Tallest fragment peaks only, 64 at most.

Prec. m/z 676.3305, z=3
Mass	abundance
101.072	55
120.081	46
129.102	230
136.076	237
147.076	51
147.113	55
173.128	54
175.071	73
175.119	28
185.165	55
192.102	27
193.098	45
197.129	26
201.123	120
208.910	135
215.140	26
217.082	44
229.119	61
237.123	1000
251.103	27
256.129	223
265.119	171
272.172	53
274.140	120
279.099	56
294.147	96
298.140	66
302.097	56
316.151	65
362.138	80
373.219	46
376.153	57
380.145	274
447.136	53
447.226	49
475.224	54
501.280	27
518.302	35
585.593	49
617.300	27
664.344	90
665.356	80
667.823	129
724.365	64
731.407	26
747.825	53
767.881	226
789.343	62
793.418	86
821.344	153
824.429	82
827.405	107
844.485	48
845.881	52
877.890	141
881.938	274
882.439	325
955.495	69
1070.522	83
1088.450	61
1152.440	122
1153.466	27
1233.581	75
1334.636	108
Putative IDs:
- TYDLSITYDKYYQTPR, probability 99%
Mods: none | Elemental formula: C93H135N21O30 | Theoretical neutral mass: 2025.9684 Da | Mass error: +0.6 ppm | Bond coverage: 14 of 15 | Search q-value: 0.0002 | Order not shown by the fragments: T1-Y2
Interpreted peaks: y1 = 175.119 | y2 = 272.172 | y3 = 373.219 | y4 = 501.280 | y5 = 664.344 | y6 = 827.405 | y7 = 955.495 | y8 = 1070.522 | y9 = 1233.581 | y9²⁺ = 617.300 | y10 = 1334.636 | y10²⁺ = 667.823 | y11²⁺ = 724.365 | y12²⁺ = 767.881 | y13²⁺ = 824.429 | y14²⁺ = 881.938 | b2 = 265.119 | b3 = 380.145 | b3-H2O = 362.138 | b4-H2O = 475.224 | a2 = 237.123 | LS-CO internal = 173.128 | IT-H2O internal = 197.129 | LS internal = 201.123 | IT internal = 215.140 | DL internal = 229.119 | YD-CO internal = 251.103 | YD internal = 279.099 | DLS-H2O internal = 298.140 | DLS internal = 316.151 | immonium Q = 101.072 | immonium Y = 136.076 | y14²⁺ M+1 = 882.439

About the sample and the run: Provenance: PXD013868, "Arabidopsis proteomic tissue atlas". Sample from Arabidopsis thaliana. Conditions of this sample: strain: Columbia-0; genotype: wild type. The proteins underwent trypsin digestion. Instrument used: Q Exactive HF. Fragmentation used: HCD.